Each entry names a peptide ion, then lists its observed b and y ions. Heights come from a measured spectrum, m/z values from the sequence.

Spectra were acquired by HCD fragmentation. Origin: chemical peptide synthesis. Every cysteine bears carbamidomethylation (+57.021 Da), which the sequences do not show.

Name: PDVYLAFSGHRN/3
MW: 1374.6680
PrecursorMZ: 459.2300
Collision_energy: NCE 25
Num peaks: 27
133.061 2 y1
213.087 64 b2
213.614 11 y3(2+)
242.125 12 y4(2+)
285.641 43 y5(2+)
289.162 9 y2
312.155 37 b3
359.175 53 y6(2+)
394.694 25 y7(2+)
426.221 17 y3
451.236 31 y8(2+)
475.219 33 b4
483.242 56 y4
532.767 49 y9(2+)
544.264 3 b10(2+)
570.274 100 y5
582.301 47 y10(2+)
588.303 32 b5
622.315 2 b11(2+)
639.815 61 y11(2+)
659.340 47 b6
717.343 40 y6
788.380 26 y7
806.408 5 b7
901.464 8 y8
950.462 1 b9
1064.527 2 y9

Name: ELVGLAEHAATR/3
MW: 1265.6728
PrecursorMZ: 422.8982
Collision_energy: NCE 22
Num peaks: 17
175.119 1 y1
243.134 6 b2
278.154 5 y5(2+)
342.675 3 y6(2+)
347.204 2 y3
378.193 34 y7(2+)
399.224 1 b4
418.241 4 y4
434.735 11 y8(2+)
463.246 100 y9(2+)
512.780 39 y10(2+)
555.300 3 y5
569.322 1 y11(2+)
684.342 2 y6
755.379 2 y7
868.464 1 y8
925.485 1 y9

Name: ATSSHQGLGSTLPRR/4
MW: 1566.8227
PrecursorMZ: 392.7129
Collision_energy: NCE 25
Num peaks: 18
173.092 9 b2
175.119 2 y1
214.640 1 y3(2+)
271.182 1 y4(2+)
321.706 1 y5(2+)
365.222 2 y6(2+)
393.733 16 y7(2+)
407.899 42 y11(3+)
428.273 4 y3
436.909 18 y12(3+)
450.275 3 y8(2+)
465.920 100 y13(3+)
478.785 32 y9(2+)
499.602 49 y14(3+)
542.815 35 y10(2+)
611.344 9 y11(2+)
654.860 6 y12(2+)
698.376 1 y13(2+)

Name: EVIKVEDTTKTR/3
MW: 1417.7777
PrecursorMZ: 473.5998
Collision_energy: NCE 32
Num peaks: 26
175.119 15 y1
202.634 3 y3(2+)
229.118 31 b2
253.158 12 y4(2+)
276.167 30 y2
303.682 32 y5(2+)
342.202 2 b3
361.196 12 y6(2+)
404.262 56 y3
425.717 18 y7(2+)
457.745 2 b8(2+)
470.297 3 b4
475.251 45 y8(2+)
505.309 47 y4
539.299 100 y9(2+)
569.366 3 b5
595.841 42 y10(2+)
606.357 33 y5
645.375 2 y11(2+)
698.408 2 b6
721.384 35 y6
813.435 5 b7
850.427 56 y7
914.483 1 b8
949.495 58 y8
1077.590 3 y9

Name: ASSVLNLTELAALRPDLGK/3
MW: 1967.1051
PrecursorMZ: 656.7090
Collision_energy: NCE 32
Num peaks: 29
147.113 10 y1
159.076 18 b2
159.113 25 y3(2+)
204.134 13 y2
246.108 11 b3
317.218 29 y3
345.177 17 b4
470.782 7 y9(2+)
527.324 12 y10(2+)
529.298 27 y5
572.304 5 b6
591.846 17 y11(2+)
642.370 92 y12(2+)
685.388 25 b7
685.399 25 y6
698.912 46 y13(2+)
755.933 82 y14(2+)
798.483 20 y7
812.475 100 y15(2+)
862.009 19 y16(2+)
869.520 45 y8
905.525 24 y17(2+)
915.478 3 b9
940.557 57 y9
1053.641 30 y10
1182.684 22 y11
1283.721 36 b13
1283.732 36 y12
1396.816 5 y13